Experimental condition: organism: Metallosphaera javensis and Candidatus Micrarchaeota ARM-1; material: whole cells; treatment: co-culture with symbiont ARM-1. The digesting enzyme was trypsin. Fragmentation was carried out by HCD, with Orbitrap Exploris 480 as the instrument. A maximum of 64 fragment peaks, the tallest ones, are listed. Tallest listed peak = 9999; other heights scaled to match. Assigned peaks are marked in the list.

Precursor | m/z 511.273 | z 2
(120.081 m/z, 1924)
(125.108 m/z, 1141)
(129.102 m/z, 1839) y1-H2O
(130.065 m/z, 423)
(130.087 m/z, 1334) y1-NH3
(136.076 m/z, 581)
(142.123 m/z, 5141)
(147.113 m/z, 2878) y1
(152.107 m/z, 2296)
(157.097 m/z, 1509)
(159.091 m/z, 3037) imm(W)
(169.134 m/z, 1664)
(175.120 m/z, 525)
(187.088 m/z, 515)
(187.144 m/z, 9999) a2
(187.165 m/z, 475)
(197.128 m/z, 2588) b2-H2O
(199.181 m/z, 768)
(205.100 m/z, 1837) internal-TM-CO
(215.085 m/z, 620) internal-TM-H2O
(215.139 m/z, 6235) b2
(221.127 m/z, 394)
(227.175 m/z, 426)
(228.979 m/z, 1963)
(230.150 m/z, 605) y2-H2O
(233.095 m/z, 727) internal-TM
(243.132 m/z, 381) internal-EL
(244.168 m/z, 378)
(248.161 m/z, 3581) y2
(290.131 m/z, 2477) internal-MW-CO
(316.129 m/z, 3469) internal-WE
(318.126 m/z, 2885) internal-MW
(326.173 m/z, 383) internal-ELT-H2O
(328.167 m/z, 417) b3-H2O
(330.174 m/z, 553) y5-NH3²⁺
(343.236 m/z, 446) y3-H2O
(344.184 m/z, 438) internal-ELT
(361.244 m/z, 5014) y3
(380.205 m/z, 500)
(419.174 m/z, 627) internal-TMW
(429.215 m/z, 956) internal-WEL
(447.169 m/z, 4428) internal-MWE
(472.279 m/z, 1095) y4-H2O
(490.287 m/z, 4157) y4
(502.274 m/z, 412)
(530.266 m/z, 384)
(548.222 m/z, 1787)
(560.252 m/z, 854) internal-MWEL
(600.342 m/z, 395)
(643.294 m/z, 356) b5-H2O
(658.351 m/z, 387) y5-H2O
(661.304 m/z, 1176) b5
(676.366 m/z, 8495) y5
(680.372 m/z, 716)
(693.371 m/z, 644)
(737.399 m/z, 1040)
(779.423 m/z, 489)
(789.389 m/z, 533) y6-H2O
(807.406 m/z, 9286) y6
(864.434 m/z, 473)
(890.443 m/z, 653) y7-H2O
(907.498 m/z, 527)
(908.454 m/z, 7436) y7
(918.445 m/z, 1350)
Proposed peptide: LTMWELTK - 99%
Calculated monoisotopic mass: 1020.5314 Da | Cleavages seen: 7 of 7